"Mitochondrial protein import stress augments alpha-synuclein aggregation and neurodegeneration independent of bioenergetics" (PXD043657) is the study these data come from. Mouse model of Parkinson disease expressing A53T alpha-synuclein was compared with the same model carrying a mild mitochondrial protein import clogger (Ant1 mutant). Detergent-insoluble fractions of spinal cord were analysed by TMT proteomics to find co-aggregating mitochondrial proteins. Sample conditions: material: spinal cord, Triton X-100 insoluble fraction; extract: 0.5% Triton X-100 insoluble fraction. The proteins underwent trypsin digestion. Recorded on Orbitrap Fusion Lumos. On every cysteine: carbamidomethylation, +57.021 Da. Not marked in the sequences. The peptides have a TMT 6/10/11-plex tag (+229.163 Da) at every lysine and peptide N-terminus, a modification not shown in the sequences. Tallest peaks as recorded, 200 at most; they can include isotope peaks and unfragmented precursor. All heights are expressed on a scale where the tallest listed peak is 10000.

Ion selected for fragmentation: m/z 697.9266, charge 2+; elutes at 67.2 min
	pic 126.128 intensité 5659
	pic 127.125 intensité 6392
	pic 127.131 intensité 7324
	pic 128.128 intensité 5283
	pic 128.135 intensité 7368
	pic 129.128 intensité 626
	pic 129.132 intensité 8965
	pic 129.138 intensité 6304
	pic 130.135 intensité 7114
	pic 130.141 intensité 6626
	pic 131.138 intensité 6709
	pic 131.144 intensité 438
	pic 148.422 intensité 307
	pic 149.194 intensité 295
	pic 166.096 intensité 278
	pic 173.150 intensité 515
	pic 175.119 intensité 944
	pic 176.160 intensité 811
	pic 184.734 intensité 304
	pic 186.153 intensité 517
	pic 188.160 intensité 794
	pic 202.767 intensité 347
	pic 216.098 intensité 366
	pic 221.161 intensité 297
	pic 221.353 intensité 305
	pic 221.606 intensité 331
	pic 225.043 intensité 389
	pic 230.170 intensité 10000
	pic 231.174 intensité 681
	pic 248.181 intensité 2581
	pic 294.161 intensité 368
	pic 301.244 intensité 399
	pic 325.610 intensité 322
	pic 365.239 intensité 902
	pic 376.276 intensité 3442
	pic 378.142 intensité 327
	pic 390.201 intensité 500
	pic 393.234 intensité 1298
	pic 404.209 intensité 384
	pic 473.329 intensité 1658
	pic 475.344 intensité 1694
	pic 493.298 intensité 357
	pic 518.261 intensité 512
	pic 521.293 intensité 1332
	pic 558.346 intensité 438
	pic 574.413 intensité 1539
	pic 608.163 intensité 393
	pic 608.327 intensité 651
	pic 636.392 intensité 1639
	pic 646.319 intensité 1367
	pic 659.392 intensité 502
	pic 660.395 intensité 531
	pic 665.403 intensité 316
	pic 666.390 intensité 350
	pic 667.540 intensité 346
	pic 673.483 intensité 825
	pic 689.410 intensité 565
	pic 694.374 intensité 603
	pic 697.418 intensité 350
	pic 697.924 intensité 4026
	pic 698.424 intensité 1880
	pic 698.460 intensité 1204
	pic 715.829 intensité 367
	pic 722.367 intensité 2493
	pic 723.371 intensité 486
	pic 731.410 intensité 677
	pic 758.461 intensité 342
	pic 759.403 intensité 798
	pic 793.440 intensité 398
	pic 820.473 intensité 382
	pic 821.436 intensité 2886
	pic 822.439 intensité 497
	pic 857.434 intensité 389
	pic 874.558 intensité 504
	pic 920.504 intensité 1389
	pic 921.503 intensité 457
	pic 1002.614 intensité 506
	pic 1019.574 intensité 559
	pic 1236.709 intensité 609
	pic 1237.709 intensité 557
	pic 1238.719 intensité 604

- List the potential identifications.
  YQSNVVVK
Match probability: 99%

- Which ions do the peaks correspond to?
  reporter at 126.13, reporter at 127.13, reporter at 127.13, reporter at 128.13, reporter at 128.14, reporter at 129.13, reporter at 129.13, reporter at 129.14, reporter at 130.14, reporter at 130.14, reporter at 131.14, reporter at 131.14, tag ion at 230.17, tag ion M+1 at 231.17, a1 at 365.24, y1 at 376.28, b1 at 393.23, y2 at 475.34, a2 at 493.30, b2 at 521.29, y3 at 574.41, b3 at 608.33, y4 at 673.48, p-NH3^2 at 689.41, a4 at 694.37, p^2 at 697.92, p^2 M+1 at 698.42, b4 at 722.37, b4 M+1 at 723.37, a5 at 793.44, b5 at 821.44, b5 M+1 at 822.44, y6 at 874.56, b6 at 920.50, b6 M+1 at 921.50, y7 at 1002.61, b7 at 1019.57

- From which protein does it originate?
  Noelin-2 (Olfm2, Q8BM13), residues 277 to 284.